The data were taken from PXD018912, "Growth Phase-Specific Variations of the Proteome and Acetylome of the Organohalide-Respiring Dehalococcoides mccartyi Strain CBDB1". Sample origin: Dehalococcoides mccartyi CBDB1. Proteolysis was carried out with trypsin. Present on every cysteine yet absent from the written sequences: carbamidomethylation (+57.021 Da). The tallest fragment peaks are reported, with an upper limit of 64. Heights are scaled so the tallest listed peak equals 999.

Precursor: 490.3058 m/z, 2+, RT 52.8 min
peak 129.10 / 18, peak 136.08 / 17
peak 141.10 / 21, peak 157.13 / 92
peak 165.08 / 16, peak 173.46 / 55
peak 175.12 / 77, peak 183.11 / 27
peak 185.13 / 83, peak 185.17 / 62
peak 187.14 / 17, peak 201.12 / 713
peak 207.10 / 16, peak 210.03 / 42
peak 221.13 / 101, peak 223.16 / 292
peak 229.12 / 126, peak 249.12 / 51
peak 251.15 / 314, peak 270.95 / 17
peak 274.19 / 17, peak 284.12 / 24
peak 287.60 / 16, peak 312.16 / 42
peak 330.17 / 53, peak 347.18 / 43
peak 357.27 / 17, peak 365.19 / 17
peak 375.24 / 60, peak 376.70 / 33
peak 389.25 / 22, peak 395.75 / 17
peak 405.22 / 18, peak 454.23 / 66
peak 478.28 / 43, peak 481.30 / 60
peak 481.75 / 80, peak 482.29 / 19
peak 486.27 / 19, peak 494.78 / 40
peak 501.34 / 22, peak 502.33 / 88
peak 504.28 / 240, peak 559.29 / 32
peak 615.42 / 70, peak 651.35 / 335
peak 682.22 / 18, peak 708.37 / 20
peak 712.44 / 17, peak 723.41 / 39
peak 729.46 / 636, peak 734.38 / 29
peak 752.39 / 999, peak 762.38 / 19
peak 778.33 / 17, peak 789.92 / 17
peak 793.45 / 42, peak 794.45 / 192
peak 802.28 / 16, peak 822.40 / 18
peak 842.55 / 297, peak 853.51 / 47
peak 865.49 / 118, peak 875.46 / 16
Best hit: HLNIILTR
Est. probability: 0.99
Chemical formula: C44H78N14O11
Calculated monoisotopic mass: 978.5974 Da
Mass error: -0.4 ppm
Explained intensity: 32%
Bonds covered: 6 of 7
Protein match: Chaperone protein DnaK (dnaK, Q3ZYV1)
Species: Dehalococcoides mccartyi
Order not shown by the fragments: L6-T7
Annotation:
m/z 729.46: y6
m/z 251.15: b2
m/z 842.55: y7
m/z 223.16: a2
m/z 502.33: y4
m/z 175.12: y1
m/z 615.42: y5
m/z 481.30: precursor-H2O++
m/z 347.18: b3-H2O
m/z 478.28: b4
m/z 389.25: y3
m/z 365.19: b3
m/z 712.44: y6-NH3
Further peaks fit a co-eluting peptide: DITFETVR [z=2] - b2 229.12, y2 274.19, b3 330.17, y3 375.24, y4 504.28, y5 651.35, y6 752.39